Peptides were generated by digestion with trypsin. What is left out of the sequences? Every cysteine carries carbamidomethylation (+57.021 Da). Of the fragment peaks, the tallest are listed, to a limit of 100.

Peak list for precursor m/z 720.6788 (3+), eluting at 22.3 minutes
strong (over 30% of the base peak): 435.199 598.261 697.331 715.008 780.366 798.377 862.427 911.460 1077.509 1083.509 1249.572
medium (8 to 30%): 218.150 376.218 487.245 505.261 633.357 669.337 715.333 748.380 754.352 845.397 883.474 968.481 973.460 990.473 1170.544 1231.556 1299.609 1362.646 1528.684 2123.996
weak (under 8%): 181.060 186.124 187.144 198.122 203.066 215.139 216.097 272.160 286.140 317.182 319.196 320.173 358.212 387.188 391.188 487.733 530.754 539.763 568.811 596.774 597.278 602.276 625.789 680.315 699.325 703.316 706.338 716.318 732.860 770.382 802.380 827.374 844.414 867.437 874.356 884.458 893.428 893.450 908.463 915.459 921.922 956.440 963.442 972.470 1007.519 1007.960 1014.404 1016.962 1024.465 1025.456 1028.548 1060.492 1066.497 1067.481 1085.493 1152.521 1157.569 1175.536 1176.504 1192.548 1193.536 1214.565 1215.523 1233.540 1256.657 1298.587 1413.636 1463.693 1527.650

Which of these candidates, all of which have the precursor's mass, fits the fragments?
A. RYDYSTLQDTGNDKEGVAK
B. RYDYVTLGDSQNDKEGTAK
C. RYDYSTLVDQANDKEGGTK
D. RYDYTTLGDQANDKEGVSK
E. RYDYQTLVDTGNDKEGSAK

Answer B: RYDYVTLGDSQNDKEGTAK.

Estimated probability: 0.99
Ion assignments: 798.377 b6, 697.331 b5, 780.366 b6-H2O, 1083.509 b9, 862.427 y8, 1077.509 y10, 1249.572 y12, 598.261 b4, 435.199 b3, 911.460 b7, 715.008 p-NH3^3, 748.380 y7, 968.481 b8, 633.357 y6, 376.218 y4, 505.261 y5, 669.337 a5, 973.460 y9-NH3, 1362.646 y13, 218.150 y2, 845.397 y8-NH3, 1170.544 b10, 1231.556 y12-H2O, 487.245 y5-H2O, 990.473 y9, 1192.548 y11, 893.450 b7-H2O, 286.140 int LGD, 387.188 int TLGD, 187.144 int TL-CO, 770.382 a6, 216.097 int SQ, 1298.587 b11, 215.139 int TL, 530.754 y10-NH3^2, 1152.521 b10-H2O, 1463.693 y14, 1060.492 y10-NH3, 319.196 y3, 358.212 y4-H2O, 972.470 y9-H2O, 317.182 y6^2, 596.774 y11^2, 844.414 y8-H2O, 272.160 int TLG, 320.173 b2, 203.066 int DS
Probable second peptide in the scan: GKVEILVNDQGNR/2 at m/z 721.39, with 186.124 b2, 703.316 y6, 802.380 y7, 915.459 y8, 1028.548 y9, 1256.657 y11